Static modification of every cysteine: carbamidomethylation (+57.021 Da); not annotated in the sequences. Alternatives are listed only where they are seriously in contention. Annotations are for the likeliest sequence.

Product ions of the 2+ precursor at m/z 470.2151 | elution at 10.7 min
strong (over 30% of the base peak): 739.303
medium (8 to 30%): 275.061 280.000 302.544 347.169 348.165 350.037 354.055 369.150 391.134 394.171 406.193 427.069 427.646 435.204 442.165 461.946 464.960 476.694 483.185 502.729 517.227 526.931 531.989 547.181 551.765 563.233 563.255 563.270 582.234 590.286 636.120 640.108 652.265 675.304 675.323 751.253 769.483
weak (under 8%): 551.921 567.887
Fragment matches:
ion	m/z
y3+	347.17
y6+	652.27
y7+	739.30
y5-H2O+	563.23
y7-CH4SO+	675.30
Proposed peptide: TVSAM(ox)SGDR
Confidence: 90%
Other possibilities: none
Modified residues: oxidation on M5 | Chemical formula: C35H62N12O16S | Calculated mass: 938.4127 Da | Precursor mass error: +3.1 ppm | Backbone bonds with an ion: 3 of 8 | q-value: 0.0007 | Protein: tRNA pseudouridine synthase B (truB, P58063) | Residues: 281-289 | Observed mass: 938.416 Da | Order not shown by the fragments: T1-V2, A4-S6, G7-R9

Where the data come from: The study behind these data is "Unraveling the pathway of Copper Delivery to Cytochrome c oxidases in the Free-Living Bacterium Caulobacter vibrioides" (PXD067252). The sample comes from Caulobacter vibrioides NA1000. Conditions of this sample: strain: NA1000; material: whole cells. Cleavage enzyme: trypsin. What were the spectra measured on? timsTOF Pro.